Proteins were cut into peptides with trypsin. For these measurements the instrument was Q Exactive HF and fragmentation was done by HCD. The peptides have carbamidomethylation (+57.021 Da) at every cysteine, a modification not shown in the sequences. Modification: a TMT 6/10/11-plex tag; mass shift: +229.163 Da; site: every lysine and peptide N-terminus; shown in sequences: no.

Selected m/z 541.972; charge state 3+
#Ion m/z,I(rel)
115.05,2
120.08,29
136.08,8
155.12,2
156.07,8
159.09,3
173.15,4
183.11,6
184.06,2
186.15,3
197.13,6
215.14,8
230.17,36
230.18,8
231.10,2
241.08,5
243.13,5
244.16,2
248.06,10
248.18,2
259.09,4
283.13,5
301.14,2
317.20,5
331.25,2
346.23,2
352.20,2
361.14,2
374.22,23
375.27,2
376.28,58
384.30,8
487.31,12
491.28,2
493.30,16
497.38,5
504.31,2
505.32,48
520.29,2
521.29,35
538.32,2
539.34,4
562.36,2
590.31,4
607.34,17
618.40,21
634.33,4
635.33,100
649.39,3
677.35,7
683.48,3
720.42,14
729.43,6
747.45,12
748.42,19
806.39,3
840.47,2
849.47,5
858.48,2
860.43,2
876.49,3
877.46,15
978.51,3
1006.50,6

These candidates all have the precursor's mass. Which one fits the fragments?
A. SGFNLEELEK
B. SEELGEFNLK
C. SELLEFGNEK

Which one? A, SGFNLEELEK. Matched ions (b and y): 12 for A, 2 for B and 3 for C.

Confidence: 0.99
Identified fragments:
* 120.08 = Imm-F
* 215.14 = internal-LE-CO
* 230.17 = whole tag
* 231.10 = internal-EE-CO
* 241.08 = internal-EE-H2O
* 243.13 = internal-LE
* 244.16 = y2-H2O++
* 259.09 = internal-EE
* 317.20 = b1
* 346.23 = a2
* 374.22 = b2
* 376.28 = y1
* 487.31 = y2-H2O
* 493.30 = a3
* 505.32 = y2
* 521.29 = b3
* 607.34 = a4
* 618.40 = y3
* 635.33 = b4
* 720.42 = a5
* 729.43 = y4-H2O
* 747.45 = y4
* 748.42 = b5
* 849.47 = a6
* 858.48 = y5-H2O
* 860.43 = b6-NH3
* 876.49 = y5
* 877.46 = b6
* 978.51 = a7
* 1006.50 = b7